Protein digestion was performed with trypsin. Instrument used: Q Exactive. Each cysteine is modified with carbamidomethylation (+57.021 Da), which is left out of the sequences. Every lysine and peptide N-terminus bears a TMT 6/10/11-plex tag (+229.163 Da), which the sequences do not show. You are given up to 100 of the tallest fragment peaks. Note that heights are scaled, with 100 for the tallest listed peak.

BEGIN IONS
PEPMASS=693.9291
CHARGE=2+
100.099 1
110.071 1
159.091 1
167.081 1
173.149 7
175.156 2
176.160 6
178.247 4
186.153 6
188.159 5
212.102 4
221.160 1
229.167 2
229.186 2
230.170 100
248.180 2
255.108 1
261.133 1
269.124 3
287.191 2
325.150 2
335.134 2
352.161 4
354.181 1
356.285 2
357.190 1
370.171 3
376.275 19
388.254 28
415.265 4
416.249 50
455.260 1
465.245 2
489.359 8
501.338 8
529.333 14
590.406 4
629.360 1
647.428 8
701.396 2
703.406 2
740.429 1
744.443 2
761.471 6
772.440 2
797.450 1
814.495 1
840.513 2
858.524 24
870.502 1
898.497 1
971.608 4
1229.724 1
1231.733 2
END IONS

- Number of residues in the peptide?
  It contains 8 residues.

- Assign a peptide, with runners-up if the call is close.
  {"WLPNGTLK": "99%"}

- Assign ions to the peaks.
  159.091,immonium W
212.102,int(PN)
230.170,intact tag
269.124,int(PNG)
370.171,int(PNGT)
376.275,y1
388.254,a1
416.249,b1
489.359,y2
501.338,a2
529.333,b2
590.406,y3
647.428,y4
740.429,b4
744.443,y5-NH3
761.471,y5
797.450,b5
840.513,y6-H2O
858.524,y6
870.502,a6
898.497,b6
971.608,y7